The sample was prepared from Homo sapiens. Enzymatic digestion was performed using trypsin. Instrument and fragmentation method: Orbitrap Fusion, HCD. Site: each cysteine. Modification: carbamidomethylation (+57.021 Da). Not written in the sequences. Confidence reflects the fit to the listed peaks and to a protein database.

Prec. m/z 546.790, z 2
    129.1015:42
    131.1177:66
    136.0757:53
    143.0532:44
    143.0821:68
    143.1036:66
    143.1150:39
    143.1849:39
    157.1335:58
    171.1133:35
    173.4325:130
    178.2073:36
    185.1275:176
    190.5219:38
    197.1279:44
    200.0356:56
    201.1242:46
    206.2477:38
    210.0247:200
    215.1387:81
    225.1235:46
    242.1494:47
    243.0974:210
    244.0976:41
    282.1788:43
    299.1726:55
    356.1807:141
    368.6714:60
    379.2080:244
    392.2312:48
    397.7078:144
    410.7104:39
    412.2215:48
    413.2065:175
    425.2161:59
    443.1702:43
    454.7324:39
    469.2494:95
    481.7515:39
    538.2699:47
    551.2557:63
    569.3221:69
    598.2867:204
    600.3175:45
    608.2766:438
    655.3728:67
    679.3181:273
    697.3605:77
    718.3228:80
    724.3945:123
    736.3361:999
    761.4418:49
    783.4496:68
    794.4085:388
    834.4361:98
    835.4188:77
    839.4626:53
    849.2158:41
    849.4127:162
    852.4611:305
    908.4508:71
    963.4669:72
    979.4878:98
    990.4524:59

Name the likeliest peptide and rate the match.
IANPVEGSSGR(+6) (confident)

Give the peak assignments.
794.41 -> y8+, 598.29 -> y6+, 185.13 -> b2+, 397.71 -> y8++, 979.49 -> y10+, 469.25 -> y5+, 697.36 -> y7+, 908.45 -> y9+, 157.13 -> a2+, 299.17 -> b3+, 412.22 -> y4+, 538.27 -> precursor-NH3++, 454.73 -> y9++